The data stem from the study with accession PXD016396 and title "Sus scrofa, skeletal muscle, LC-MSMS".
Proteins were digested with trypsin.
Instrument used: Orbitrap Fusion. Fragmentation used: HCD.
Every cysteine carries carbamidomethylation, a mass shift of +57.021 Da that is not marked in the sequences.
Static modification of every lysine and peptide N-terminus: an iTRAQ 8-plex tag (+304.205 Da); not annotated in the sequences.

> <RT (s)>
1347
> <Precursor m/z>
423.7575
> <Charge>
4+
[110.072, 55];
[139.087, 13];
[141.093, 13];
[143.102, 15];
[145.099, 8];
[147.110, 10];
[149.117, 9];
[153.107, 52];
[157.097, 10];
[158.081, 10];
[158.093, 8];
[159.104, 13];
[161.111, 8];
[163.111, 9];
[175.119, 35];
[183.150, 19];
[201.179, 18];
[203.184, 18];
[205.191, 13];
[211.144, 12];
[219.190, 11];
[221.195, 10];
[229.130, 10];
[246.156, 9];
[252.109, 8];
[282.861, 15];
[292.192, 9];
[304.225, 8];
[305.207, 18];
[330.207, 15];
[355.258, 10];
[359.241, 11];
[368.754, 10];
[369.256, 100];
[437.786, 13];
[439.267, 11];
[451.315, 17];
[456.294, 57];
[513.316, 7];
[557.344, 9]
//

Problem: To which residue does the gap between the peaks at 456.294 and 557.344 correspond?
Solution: The peaks are 101.050 apart, matching threonine (T) with residue mass 101.048.

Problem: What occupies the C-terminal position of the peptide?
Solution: R, that is, arginine.

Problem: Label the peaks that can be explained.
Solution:
  175.119 y1
  246.156 y2
  359.241 y3
  456.294 y4
  557.344 y5
  369.256 b1++
  437.786 b2++
  292.192 b2+++
  330.207 b3+++
  158.093 y1-NH3
  229.130 y2-NH3
  439.267 y4-NH3
  183.150 int PL-CO
  211.144 int PL
  252.109 int HN
  110.072 imm H

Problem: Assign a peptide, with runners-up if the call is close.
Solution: {"KHNFTPLAR": 0.99}

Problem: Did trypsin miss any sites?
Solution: No cut occurred after K1, so the count is 1.